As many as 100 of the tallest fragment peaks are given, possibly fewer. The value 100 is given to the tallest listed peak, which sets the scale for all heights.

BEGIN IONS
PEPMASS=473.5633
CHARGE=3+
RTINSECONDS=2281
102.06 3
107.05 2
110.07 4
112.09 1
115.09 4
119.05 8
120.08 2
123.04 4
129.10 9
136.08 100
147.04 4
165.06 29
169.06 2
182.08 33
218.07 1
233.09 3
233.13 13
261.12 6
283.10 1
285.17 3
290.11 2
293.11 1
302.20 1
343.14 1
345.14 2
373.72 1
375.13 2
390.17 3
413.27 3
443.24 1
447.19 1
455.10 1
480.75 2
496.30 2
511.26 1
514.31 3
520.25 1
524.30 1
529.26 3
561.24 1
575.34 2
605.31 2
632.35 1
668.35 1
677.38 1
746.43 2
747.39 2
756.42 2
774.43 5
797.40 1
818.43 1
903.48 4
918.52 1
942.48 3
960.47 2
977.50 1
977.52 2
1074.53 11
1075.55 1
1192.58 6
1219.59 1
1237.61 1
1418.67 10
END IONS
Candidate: RQKTPYEGNYY - 0.99
Modified residues: none
Formula: C64H91N17O20
Theoretical neutral mass: 1417.6626 Da
Source protein: Zinc finger protein 484 (ZNF484, Q5JVG2)
Taxon: Homo sapiens
Neutral mass: 1417.668 Da
Fragment annotation: 182.08 is y1 | 345.14 is y2 | 285.17 is b2 | 413.27 is b3 | 514.31 is b4 | 774.43 is b6 | 903.48 is b7 | 480.75 is b8++ | 1074.53 is b9 | 1237.61 is b10 | 496.30 is b4-H2O | 756.42 is b6-H2O | 443.24 is b7-H2O++ | 942.48 is b8-H2O | 529.26 is b9-NH3++ | 1219.59 is b10-H2O | 746.43 is a6 | 1418.67 is prec | 233.13 is internal PY-CO | 261.12 is internal PY | 293.11 is internal YE | 390.17 is internal PYE | 447.19 is internal PYEG | 561.24 is internal PYEGN | 102.06 is imm. E | 112.09 is imm. R-NH3 | 136.08 is imm. Y

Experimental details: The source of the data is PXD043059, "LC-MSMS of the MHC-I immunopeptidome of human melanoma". Sampled organism(s): Homo sapiens. Experimental condition: extract: MHC class I immunoprecipitated peptides. There was no protease digestion in this experiment. MS used: orbitrap.